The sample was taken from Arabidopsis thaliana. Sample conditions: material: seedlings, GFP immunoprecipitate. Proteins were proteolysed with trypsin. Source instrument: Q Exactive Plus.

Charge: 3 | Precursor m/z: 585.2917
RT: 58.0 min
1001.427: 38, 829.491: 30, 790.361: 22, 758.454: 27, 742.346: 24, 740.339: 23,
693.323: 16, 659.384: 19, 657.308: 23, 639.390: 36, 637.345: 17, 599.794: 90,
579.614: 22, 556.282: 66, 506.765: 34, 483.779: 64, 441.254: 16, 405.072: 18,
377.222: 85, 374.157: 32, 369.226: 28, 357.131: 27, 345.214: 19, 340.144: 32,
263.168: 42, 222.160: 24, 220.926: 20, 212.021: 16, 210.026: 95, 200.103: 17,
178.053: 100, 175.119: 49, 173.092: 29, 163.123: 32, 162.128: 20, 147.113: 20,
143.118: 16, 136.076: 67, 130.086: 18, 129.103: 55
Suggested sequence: RGGVAN(deam)GESGDVERPPR, 90%
Molecular formula: C70H116N26O27
Calculated mass: 1752.8503 Da
Explained intensity: 39%
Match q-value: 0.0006
Organism: Arabidopsis thaliana
Order not shown by the fragments: R1-A5, G7-E8, S9-D11, V12-E13
Annotation:
* 175.119 = y(1)
* 369.226 = y(3)
* 263.168 = y(4)²⁺
* 377.222 = y(6)²⁺
* 506.765 = y(9)²⁺
* 599.794 = y(11)²⁺
* 657.308 = y(12)²⁺
* 441.254 = b(5)
* 556.282 = b(6)
* 742.346 = b(8)
* 1001.427 = b(11)
* 693.323 = b(14)²⁺
* 637.345 = y(5)-NH3
* 579.614 = p-NH3³⁺